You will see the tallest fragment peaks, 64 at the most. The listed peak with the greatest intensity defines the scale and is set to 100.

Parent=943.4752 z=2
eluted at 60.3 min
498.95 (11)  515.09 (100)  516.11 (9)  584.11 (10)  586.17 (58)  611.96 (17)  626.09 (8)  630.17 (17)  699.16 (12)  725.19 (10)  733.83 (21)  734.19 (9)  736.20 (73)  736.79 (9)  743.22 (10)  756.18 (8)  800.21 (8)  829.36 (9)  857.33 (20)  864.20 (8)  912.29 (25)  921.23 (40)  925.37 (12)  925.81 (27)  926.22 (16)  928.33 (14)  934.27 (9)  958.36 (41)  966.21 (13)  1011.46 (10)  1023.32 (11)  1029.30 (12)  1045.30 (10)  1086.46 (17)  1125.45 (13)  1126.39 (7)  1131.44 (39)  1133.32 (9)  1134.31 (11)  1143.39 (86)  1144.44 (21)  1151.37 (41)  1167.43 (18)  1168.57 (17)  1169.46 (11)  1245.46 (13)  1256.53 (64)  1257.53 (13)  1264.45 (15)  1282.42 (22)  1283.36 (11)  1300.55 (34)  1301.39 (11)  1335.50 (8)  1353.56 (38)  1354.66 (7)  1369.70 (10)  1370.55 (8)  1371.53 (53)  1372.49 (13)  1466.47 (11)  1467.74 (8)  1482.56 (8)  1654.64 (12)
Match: EVGC(cam)AIIGQTGTLAPADGR
ID confidence: 99%
PTMs: carbamidomethylation on C4
Error: -0.3 ppm
Backbone bonds with an ion: 10 of 18
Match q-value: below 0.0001
From protein: Thymidine phosphorylase (deoA, A0A7Y2W4K0)
Position in protein: 145-163
Neutral mass: 1884.936 Da
Residues the ladder does not order: E1-V2, G3-A5, G8-Q9, G11-T12, P15-D17, G18-R19
Labelled peaks:
515.09 → y5
586.17 → y6
699.16 → y7
857.33 → y9
958.36 → y10
1143.39 → y12
1256.53 → y13
1369.70 → y14
829.36 → y17^2+
630.17 → b6
743.22 → b7
928.33 → b9
1029.30 → b10
1300.55 → b13
1371.53 → b14
1654.64 → b17
1125.45 → y12-H2O
725.19 → b7-H2O
1011.46 → b10-H2O
1353.56 → b14-H2O
1086.46 → y11 or b11
934.27 → parent-H2O^2+
516.11 → y5 M+1
1144.44 → y12 M+1
1257.53 → y13 M+1
1301.39 → b13 M+1
1370.55 → y14 M+1
1372.49 → b14 M+1

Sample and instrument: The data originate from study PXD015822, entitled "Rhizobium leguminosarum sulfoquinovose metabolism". Biological source: Rhizobium cf. leguminosarum. Experimental condition: material: whole cell lysate; treatment: sulfoquinovose. For digestion, trypsin was used. For these measurements the instrument was LTQ Orbitrap Elite and fragmentation was done by CID. Fragment masses are of low resolution, good to about 0.5 m/z.